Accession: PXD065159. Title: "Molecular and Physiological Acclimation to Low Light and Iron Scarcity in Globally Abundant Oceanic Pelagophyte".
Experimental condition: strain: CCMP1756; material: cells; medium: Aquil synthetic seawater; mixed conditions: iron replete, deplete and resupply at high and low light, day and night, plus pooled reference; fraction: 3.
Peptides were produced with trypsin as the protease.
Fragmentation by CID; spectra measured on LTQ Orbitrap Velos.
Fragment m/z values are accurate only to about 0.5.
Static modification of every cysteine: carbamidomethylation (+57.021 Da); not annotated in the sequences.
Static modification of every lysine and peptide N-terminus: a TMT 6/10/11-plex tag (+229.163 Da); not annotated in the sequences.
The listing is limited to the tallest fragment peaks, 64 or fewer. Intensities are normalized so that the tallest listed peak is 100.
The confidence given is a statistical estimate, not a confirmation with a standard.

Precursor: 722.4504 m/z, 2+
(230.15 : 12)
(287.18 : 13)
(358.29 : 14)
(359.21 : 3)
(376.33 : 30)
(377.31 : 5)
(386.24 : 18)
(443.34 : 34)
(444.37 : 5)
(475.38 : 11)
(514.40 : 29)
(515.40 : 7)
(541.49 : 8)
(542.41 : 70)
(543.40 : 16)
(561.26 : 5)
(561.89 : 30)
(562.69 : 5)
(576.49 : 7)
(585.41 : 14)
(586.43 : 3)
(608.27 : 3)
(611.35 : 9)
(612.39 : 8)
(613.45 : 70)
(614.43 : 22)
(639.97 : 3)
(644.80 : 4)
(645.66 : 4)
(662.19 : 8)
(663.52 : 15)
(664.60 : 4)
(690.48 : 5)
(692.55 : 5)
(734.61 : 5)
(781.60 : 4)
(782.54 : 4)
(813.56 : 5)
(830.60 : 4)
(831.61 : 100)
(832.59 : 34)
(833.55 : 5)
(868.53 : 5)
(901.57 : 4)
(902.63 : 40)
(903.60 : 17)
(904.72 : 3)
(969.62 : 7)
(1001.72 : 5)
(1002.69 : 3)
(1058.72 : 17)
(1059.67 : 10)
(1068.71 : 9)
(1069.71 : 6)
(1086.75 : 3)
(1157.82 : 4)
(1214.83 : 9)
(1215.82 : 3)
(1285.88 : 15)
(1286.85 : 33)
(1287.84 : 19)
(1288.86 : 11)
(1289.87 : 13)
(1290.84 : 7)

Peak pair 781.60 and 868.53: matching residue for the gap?
The distance between the peaks is 86.93, which fits the residue mass of serine (S), 87.03.

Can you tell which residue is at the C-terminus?
Lysine (K).

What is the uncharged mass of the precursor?
Mass (neutral) 1442.886 Da, computed as (m/z − 1.00728) × 2.

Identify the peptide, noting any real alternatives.
* GVGVAPASTVK, probability 0.99

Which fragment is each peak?
287.18 -> b1 | 358.29 -> a2 or y1-H2O | 376.33 -> y1 | 377.31 -> y1+i | 386.24 -> b2 | 443.34 -> b3 | 444.37 -> b3+i | 475.38 -> y2 | 514.40 -> a4 | 542.41 -> b4 | 543.40 -> b4+i | 576.49 -> y3 | 585.41 -> a5 | 613.45 -> b5 | 614.43 -> b5+i | 663.52 -> y4 | 664.60 -> y4+i | 692.55 -> b6-H2O | 734.61 -> y5 | 781.60 -> b7 | 813.56 -> y6-H2O | 831.61 -> y6 | 832.59 -> y6+i | 868.53 -> b8 | 902.63 -> y7 | 903.60 -> y7+i | 969.62 -> b9 | 1001.72 -> y8 | 1002.69 -> y8+i | 1058.72 -> y9 | 1059.67 -> y9+i | 1068.71 -> b10 | 1069.71 -> b10+i | 1157.82 -> y10

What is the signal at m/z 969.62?
For m/z 969.62, the assignment is b9: the first 9 residues (GVGVAPAST), charge 1+.

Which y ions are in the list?
y1, y2, y3, y4, y5, y6, y7, y8, y9 and y10.

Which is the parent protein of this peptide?
Uncharacterized protein (PCAL00307_LOCUS2151, A0A7S3ZL39), residues 475 to 485 (other genes whose proteins hold it: 1).